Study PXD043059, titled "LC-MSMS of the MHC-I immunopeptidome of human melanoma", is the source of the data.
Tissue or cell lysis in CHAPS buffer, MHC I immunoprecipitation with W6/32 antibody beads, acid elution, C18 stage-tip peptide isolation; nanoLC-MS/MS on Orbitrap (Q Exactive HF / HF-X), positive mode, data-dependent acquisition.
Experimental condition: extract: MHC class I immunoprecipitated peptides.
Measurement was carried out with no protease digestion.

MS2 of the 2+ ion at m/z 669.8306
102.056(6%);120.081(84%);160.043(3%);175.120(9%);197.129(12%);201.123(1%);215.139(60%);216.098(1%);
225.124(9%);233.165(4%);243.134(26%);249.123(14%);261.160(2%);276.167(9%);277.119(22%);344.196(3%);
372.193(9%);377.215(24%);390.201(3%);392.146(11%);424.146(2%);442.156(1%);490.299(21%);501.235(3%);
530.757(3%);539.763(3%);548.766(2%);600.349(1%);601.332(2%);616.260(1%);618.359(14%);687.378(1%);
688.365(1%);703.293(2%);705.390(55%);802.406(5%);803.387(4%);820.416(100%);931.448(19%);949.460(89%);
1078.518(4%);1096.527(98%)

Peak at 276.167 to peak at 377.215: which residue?
A residue mass of 101.048, that of threonine (T), matches the observed gap of 101.048.

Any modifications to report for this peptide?
No.

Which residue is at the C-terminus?
R (arginine).

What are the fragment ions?
175.120 y1 | 276.167 y2 | 377.215 y3 | 490.299 y4 | 618.359 y5 | 705.390 y6 | 820.416 y7 | 949.460 y8 | 1096.527 y9 | 548.766 y9^2 | 243.134 b2 | 390.201 b3 | 600.349 y5-18 | 601.332 y5-17 | 687.378 y6-18 | 688.365 y6-17 | 344.196 y6-18^2 | 802.406 y7-18 | 803.387 y7-17 | 931.448 y8-18 | 1078.518 y9-18 | 539.763 y9-18^2 | 225.124 b2-18 | 372.193 b3-18 | 501.235 b4-18 | 616.260 b5-18 | 703.293 b6-18 | 102.056 a1 | 215.139 a2 | 216.098 int(SQ) | 233.165 int(LF-28) | 249.123 int(FE-28) | 261.160 int(LF) | 277.119 int(FE) | 392.146 int(FED) | 120.081 F immonium

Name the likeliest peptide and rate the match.
#1 ELFEDSQLTTR (almost certain, 99%)